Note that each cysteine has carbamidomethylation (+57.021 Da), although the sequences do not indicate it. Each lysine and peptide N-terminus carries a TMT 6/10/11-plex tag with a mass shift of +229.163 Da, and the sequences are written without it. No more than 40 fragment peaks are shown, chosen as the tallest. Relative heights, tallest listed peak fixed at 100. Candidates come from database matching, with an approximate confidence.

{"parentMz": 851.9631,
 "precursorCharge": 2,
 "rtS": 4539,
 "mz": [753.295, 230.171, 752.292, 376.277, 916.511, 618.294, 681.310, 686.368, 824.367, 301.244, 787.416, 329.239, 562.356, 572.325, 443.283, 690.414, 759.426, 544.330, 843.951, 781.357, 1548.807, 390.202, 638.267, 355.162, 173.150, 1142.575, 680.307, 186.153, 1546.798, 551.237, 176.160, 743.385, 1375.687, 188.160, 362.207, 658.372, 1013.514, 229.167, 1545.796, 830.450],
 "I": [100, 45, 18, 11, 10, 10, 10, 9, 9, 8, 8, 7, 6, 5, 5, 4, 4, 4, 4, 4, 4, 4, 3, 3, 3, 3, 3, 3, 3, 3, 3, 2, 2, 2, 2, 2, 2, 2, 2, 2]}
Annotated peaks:
230.171,whole tag
301.244,a1
329.239,b1
355.162,int PEQ
376.277,y1
443.283,b2
544.330,a3
562.356,y2
572.325,b3
658.372,a4
686.368,b4
690.414,y3
759.426,a5
787.416,b5
916.511,y5
1013.514,b7
Top candidate: VNENTPEQWK
Confidence: 99%
Next best: none in contention
Modifications: only the fixed ones | Chemical formula: C70[13C]8H121N17[15N]2O23 | Theoretical neutral mass: 1701.9092 Da | Error: +1.4 ppm | Intensity explained: 40% | Bond coverage: 8 of 9 | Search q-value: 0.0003 | From protein: H/ACA ribonucleoprotein complex subunit CBF5 (CBF5, P33322) | Position in protein: 374-383 | Protein's organism: Saccharomyces cerevisiae | Residues the ladder does not order: P6-E7

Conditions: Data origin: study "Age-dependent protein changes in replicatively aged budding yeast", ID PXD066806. organism=Saccharomyces cerevisiae. Sample details: strain: BY4743 (diploid); material: isolated nuclei. The peptides result from digestion with trypsin. For these measurements the instrument was Q Exactive.